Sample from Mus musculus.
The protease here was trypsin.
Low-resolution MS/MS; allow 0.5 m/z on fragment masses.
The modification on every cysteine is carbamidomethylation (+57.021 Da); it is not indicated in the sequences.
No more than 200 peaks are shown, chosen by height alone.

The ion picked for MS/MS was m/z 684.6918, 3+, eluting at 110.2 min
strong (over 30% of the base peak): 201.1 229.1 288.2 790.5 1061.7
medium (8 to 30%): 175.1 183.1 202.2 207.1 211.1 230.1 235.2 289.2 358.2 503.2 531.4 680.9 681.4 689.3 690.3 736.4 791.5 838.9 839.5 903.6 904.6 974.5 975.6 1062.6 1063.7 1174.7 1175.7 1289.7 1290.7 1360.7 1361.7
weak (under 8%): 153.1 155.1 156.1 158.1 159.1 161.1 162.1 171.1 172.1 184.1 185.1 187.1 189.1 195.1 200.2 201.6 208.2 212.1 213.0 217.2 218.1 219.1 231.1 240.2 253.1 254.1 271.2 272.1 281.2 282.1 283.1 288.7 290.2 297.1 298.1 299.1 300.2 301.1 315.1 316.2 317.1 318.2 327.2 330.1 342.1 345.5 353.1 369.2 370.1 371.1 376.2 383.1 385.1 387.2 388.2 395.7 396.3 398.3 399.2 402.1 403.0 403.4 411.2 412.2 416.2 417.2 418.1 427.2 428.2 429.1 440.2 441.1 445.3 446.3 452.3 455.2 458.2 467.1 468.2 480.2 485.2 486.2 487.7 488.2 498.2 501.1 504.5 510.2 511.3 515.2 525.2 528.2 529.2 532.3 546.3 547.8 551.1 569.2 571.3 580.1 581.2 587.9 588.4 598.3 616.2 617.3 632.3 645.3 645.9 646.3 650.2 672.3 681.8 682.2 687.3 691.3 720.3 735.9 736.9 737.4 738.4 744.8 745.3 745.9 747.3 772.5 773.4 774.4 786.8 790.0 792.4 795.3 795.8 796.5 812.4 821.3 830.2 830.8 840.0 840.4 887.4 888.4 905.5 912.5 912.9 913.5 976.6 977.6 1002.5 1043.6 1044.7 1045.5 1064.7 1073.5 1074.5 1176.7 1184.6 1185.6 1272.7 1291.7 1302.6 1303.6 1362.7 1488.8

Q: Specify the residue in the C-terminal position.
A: Arginine, symbol R.

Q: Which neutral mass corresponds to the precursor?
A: That works out to 2051.054 Da: (m/z − 1.00728) × 3.

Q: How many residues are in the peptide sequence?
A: It has 19 residues.

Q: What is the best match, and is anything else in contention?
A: EVFSTQADLSAITGTKDLR
Assignment confidence: firm, 99%

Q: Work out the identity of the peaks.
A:
m/z 175.1: y1
m/z 288.2: y2
m/z 531.4: y4
m/z 689.3: y6
m/z 790.5: y7
m/z 903.6: y8
m/z 974.5: y9
m/z 1061.7: y10
m/z 1174.7: y11
m/z 1289.7: y12
m/z 1360.7: y13
m/z 681.4: y13^2
m/z 1488.8: y14
m/z 838.9: y16^2
m/z 229.1: b2
m/z 376.2: b3
m/z 211.1: b2-18
m/z 358.2: b3-18
m/z 201.1: a2
m/z 532.3: y4 M+1
m/z 690.3: y6 M+1
m/z 791.5: y7 M+1
m/z 904.6: y8 M+1
m/z 975.6: y9 M+1
m/z 1062.6: y10 M+1